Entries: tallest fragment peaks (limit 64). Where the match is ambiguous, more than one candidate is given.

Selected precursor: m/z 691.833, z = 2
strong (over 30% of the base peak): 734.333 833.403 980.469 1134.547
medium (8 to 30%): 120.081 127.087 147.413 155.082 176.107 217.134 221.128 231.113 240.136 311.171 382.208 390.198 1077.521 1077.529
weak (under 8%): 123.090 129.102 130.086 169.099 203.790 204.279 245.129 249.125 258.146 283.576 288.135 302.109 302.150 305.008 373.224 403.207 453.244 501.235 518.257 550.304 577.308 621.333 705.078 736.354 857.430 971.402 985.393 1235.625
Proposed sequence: FTGPFVSEQNEK
ID confidence: 99%
Runners-up: none found
Formula: C62H91N15O21 | Theoretical neutral mass: 1381.6514 Da | Source protein: P protein-like isoform X1 (LOC113498458, A0A7E5W0W0) | Taxon: Trichoplusia ni | Neutral mass: 1381.651 Da | Order taken from the database: F1-T2, S7-E8, N10-K12
Assigned peaks:
390.198 y3
518.257 y4
734.333 y6
833.403 y7
980.469 y8
1077.521 y9
1134.547 y10
249.125 b2
129.102 y1-18
130.086 y1-17
258.146 y2-18
501.235 y4-17
231.113 b2-18
288.135 b3-18
221.128 a2
127.087 internal-GP-28
155.082 internal-GP
217.134 internal-PF-28
245.129 internal-PF
302.150 internal-GPF
120.081 imm. F

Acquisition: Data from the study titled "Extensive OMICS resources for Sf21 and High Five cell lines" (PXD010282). Organisms in this study: Spodoptera frugiperda and Trichoplusia ni. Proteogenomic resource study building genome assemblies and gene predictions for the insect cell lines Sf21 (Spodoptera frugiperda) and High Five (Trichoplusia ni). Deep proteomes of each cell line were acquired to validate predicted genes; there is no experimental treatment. Conditions of this sample: strain: High Five; material: cells; extract: tryptic peptides, high pH reversed-phase prefractionated; method: MaxQuant Andromeda peak list, HCD FTMS. Proteolytic enzyme: trypsin. Fragment m/z values are singly charged equivalents where a charge could be assigned, and as recorded otherwise.